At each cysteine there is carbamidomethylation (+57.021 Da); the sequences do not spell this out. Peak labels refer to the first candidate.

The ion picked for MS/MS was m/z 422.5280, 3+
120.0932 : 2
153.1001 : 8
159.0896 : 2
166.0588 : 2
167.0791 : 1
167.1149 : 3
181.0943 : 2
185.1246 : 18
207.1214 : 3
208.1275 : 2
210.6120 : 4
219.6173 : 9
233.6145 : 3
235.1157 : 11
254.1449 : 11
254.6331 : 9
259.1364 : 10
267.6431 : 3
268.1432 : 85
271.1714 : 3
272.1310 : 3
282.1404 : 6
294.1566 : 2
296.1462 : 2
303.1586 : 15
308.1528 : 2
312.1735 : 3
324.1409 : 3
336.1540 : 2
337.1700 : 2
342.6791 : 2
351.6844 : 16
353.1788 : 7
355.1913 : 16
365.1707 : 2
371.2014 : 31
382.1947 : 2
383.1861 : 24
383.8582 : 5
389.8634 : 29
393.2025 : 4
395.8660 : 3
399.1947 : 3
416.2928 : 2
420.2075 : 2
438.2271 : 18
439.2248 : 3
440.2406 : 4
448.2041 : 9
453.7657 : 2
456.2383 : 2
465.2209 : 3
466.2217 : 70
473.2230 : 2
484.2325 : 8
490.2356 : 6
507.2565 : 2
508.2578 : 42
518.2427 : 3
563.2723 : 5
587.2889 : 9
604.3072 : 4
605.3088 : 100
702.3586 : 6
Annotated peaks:
185.1246: y1 +R[Label:13C(6)15N(4)]
371.2014: y2 +W
508.2578: y3 +H
254.6331: y3++
605.3088: y4 +P
303.1586: y4++
702.3586: y5 +P
351.6844: y5++
254.1449: b2 +R[Label:13C(6)15N(4)]S
383.1861: b3 +E
167.1149: y1-H2O
393.2025: y6-H3PO4++
466.2217: b4-H3PO4
233.6145: b4-H3PO4++
563.2723: b5-H3PO4
282.1404: b5-H3PO4++
399.1947: b7-H3PO4++
355.1913: a3
389.8634: precursor-H3PO4+++
207.1214: internal-PH-CO
235.1157: internal-PH
296.1462: internal-HW-CO
324.1409: internal-HW
518.2427: internal-PPHW
159.0896: Imm-W
Suggested sequence: R[Label:13C(6)15N(4)]SET[Phospho]PPHWR[Label:13C(6)15N(4)]
ID confidence: 0.99
Modifications: a heavy SILAC label on R1, phosphorylation on T4 and a heavy SILAC label on R9 | Molecular formula: C39[13C]12H77N10[15N]8O17P | Precursor mass error: +0.4 ppm | Share of listed intensity explained: 64% | Cleavages seen: 7 of 8 | From protein: Peptidyl-prolyl cis-trans isomerase G (PPIG, Q13427) | Location: 355-363 | Observed mass: 1264.562 Da

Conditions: The sample is from Homo sapiens. Acquisition was done on Orbitrap Fusion.